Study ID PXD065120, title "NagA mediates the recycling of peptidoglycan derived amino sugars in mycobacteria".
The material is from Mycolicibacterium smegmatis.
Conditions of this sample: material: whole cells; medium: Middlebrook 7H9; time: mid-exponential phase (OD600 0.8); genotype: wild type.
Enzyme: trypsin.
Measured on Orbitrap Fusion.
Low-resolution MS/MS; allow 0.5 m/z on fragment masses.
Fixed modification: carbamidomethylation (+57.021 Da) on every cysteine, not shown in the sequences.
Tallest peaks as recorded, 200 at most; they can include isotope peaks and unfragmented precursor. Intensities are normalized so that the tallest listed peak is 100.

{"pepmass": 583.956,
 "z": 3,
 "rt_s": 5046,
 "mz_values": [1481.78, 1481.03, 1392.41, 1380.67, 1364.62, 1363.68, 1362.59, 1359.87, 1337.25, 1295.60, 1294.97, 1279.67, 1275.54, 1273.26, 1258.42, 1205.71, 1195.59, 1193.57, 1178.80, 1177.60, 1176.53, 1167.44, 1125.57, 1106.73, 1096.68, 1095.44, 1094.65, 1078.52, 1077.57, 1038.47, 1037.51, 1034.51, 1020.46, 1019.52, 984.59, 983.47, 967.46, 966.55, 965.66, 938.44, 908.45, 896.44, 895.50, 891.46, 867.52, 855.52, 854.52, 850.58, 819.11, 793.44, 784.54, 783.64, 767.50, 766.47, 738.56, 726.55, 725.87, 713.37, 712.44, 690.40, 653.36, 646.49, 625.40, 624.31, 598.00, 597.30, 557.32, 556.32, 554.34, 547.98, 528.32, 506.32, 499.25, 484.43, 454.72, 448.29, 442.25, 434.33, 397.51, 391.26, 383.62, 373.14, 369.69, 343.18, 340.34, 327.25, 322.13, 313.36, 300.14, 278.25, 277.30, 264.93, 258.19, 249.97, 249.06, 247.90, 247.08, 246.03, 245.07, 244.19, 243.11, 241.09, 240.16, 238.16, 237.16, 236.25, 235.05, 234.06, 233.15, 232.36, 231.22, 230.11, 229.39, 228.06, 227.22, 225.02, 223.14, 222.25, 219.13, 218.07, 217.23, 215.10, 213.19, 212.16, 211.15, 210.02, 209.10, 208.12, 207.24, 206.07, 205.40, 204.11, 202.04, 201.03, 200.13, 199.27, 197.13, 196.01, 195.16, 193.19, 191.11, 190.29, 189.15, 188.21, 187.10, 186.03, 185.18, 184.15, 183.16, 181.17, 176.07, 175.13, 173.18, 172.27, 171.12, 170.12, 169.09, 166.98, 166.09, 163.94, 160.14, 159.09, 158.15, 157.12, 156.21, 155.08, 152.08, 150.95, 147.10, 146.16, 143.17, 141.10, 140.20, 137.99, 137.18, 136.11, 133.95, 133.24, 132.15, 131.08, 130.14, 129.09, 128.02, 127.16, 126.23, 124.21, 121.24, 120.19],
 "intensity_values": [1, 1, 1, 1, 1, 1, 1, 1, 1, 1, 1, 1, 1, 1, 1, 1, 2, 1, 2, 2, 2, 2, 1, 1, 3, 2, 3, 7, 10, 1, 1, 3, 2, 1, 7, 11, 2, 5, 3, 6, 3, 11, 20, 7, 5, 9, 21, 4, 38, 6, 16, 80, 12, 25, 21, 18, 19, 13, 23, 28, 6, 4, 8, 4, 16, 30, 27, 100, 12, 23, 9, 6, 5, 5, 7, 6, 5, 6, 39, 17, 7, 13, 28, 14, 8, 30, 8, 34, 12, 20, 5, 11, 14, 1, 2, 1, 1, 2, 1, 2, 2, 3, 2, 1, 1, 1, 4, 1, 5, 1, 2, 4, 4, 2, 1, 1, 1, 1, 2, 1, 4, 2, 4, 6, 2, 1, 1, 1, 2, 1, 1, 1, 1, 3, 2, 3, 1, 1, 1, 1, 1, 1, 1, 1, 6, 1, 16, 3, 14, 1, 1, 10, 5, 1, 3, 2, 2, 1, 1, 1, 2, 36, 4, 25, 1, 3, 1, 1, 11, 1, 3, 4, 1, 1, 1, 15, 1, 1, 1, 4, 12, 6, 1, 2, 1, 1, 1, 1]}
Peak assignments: y1+ +R = 175.13; y3+ +PA = 343.18; y4+ +R = 499.25; y6+ +MY = 793.44; y6++ = 397.51; y7+ +D = 908.45; y8+ +W = 1094.65; y8++ = 547.98; y9++ +V = 597.30; y10++ +W = 690.40; y11++ +A = 725.87; y12++ +D = 783.64; y13++ +A = 819.11; b2+ +LA = 185.18; b3+ +D = 300.14; y7-NH3+ = 891.46; a2+ or y1-H2O+ = 157.12; imm(Y) = 136.11; imm(W) = 159.09
Peptide call: LADAWVWDMYRPAR (99%)
Molecular formula: C81H116N22O20S
Monoisotopic mass: 1748.8457 Da
Share of listed intensity explained: 32%
Bond coverage: 11 of 13
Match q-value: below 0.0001
Protein match: DUF2469 family protein (MSMEI_2382, I7FBG0)
Position in protein: 61-74
Organism: Mycolicibacterium smegmatis
Measured neutral mass: 1748.846 Da
Stretches of unproven order: M9-Y10, P12-A13